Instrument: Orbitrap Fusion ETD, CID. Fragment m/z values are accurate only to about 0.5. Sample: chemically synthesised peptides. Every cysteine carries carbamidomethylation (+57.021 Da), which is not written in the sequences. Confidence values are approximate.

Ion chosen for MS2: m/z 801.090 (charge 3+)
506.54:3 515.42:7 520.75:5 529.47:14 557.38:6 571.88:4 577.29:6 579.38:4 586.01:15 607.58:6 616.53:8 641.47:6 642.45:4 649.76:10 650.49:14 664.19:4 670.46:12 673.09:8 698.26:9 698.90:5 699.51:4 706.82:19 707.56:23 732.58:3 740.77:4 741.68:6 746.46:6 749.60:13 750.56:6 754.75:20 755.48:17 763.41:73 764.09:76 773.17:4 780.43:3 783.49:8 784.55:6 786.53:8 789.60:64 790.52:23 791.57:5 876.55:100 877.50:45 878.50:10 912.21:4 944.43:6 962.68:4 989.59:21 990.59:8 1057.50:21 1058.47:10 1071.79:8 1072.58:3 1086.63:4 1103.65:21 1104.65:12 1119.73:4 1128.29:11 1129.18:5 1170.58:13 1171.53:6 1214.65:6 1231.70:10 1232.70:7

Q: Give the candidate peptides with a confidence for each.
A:
1. ANYSHAADNILQNLSPLTAFLK [confident, 99%]

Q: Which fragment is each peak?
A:
y5: 579.38
y7: 789.60
y8: 876.55
y9: 989.59
y10: 1103.65
y11: 1231.70
y11²⁺: 616.53
y12²⁺: 673.09
y14²⁺: 786.53
b9: 944.43
b10: 1057.50
b10²⁺: 529.47
b11: 1170.58
b11²⁺: 586.01
b12²⁺: 649.76
b13²⁺: 706.82
b14²⁺: 763.41
b18²⁺: 962.68
b21²⁺: 1128.29
y10-NH3: 1086.63
y7 13C: 790.52
y8 13C: 877.50
y9 13C: 990.59
b10 13C: 1058.47
y10 13C: 1104.65
b11 13C: 1171.53
y11 13C: 1232.70